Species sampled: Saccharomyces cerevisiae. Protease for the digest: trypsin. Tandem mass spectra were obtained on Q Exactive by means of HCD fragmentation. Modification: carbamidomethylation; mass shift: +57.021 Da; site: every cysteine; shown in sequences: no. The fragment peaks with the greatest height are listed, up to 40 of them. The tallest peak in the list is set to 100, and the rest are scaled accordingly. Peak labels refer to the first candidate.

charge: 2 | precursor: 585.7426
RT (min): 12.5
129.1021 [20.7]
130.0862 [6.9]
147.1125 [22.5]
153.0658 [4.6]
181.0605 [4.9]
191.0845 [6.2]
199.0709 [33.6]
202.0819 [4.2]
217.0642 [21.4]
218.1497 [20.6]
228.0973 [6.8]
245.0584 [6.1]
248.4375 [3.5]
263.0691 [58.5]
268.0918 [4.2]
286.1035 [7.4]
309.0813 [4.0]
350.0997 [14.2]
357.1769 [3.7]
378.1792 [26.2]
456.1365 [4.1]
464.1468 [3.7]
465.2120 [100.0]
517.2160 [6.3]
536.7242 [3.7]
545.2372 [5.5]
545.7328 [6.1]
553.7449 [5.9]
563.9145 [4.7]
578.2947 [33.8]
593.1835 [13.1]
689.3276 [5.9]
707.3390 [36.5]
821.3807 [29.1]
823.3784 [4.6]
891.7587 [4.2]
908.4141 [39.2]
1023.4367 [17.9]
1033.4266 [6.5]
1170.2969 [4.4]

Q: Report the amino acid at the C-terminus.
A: Lysine, i.e. K.

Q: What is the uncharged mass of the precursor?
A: In daltons, 1169.471, from (m/z − 1.00728) × 2.

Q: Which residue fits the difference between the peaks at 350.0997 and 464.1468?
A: The gap comes to 114.0471. The residue that fits is asparagine (N), residue mass 114.0429.

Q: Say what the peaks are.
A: 129.1021 y1-H2O | 130.0862 y1-NH3 | 147.1125 y1 | 199.0709 b2-CH4SO | 202.0819 int. SN | 218.1497 y2 | 245.0584 b2-H2O | 263.0691 b2 | 286.1035 b3-CH4SO | 350.0997 b3 | 357.1769 int. NEI | 378.1792 y3 | 464.1468 b4 | 465.2120 y4 | 553.7449 precursor-CH4SO^2 | 578.2947 y5 | 593.1835 b5 | 689.3276 y6-H2O | 707.3390 y6 | 821.3807 y7 | 908.4141 y8 | 1023.4367 y9

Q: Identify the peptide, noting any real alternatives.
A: M[+15.9949]DSNEISCAK
Certainty: 99%